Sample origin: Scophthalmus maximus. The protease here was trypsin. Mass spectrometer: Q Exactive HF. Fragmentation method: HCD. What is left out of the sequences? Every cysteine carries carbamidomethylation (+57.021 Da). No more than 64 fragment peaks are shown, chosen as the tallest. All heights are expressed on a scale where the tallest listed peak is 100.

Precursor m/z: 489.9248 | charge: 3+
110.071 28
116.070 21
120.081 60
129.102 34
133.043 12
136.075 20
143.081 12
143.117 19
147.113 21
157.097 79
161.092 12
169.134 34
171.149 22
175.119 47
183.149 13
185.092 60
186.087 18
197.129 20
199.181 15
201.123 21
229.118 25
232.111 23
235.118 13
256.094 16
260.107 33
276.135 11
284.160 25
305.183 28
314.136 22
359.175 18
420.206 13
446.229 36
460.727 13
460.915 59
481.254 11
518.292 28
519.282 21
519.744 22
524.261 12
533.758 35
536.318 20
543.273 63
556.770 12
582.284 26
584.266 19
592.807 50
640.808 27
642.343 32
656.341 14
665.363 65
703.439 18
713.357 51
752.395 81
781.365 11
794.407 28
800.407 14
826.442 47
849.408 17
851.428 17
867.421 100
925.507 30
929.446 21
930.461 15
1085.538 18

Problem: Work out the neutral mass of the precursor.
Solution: 1466.753 Da, from (m/z − 1.00728) × 3.

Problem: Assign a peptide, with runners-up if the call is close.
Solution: {"SPVVCVLGHVDTGK": "99%"}

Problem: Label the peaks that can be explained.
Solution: a2 = 157.097, y10^2 = 543.273, b2 = 185.092, y13^3 = 460.915, y7 = 713.357, y11^2 = 592.807, y8 = 826.442, y1-18 = 129.102, y12^2 = 642.343, y9 = 925.507, imm H = 110.071, y3 = 305.183, b3 = 284.160, y1 = 147.113, y5 = 519.282, int VVC = 359.175, y10 = 1085.538, y6 = 656.341, y4 = 420.206, imm C(cam) = 133.043